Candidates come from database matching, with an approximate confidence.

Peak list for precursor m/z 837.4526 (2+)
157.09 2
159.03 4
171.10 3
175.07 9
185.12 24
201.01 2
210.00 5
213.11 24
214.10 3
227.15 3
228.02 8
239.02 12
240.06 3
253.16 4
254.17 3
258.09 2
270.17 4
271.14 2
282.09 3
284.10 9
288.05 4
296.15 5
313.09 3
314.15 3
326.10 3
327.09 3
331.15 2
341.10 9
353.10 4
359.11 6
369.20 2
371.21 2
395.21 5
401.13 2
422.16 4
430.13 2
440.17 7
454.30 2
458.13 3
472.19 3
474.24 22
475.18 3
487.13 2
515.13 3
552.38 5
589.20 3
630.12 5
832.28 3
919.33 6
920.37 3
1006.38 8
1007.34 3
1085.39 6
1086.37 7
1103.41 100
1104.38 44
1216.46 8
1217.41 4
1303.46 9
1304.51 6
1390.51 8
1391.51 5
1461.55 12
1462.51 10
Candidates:
1) IVASSLPSSGWDSVLR - 0.99
PTMs: none
Monoisotopic mass: 1672.8784 Da
Precursor error: +7.3 ppm
Explained intensity: 76%
Bond coverage: 12 of 15
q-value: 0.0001
Precursor neutral mass: 1672.891 Da
What each peak is:
157.09 2 y1-H2O
159.03 4 immonium W
171.10 3 ?
175.07 9 y1
185.12 24 a2
201.01 2 ?
210.00 5 ?
213.11 24 b2
214.10 3 ?
227.15 3 ?
228.02 8 ?
239.02 12 ?
240.06 3 ?
253.16 4 ?
254.17 3 ?
258.09 2 ?
270.17 4 y2-H2O
271.14 2 ?
282.09 3 ?
284.10 9 b3
288.05 4 y2
296.15 5 ?
313.09 3 ?
314.15 3 ?
326.10 3 ?
327.09 3 ?
331.15 2 ?
341.10 9 ?
353.10 4 b4-H2O
359.11 6 ?
369.20 2 y3-H2O
371.21 2 b4
395.21 5 ?
401.13 2 ?
422.16 4 ?
430.13 2 a5
440.17 7 b5-H2O
454.30 2 ?
458.13 3 b5
472.19 3 ?
474.24 22 y4
475.18 3 y4 13C
487.13 2 ?
515.13 3 ?
552.38 5 y10^2
589.20 3 y5
630.12 5 ?
832.28 3 y7
919.33 6 y8
920.37 3 y8 13C
1006.38 8 y9
1007.34 3 y9 13C
1085.39 6 ?
1086.37 7 y10-NH3
1103.41 100 y10
1104.38 44 y10 13C
1216.46 8 y11
1217.41 4 y11 13C
1303.46 9 y12
1304.51 6 y12 13C
1390.51 8 y13
1391.51 5 y13 13C
1461.55 12 y14
1462.51 10 y14 13C

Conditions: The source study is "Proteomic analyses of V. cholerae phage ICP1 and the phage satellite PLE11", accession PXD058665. The study covers Vibrio cholerae O1 biovar El Tor str. N16961 and Vibrio phage ICP1_2006_E. Proteins were digested with trypsin. Which instrument and fragmentation? Orbitrap Fusion Lumos and HCD. The fragment scans are low resolution (about ±0.5 m/z).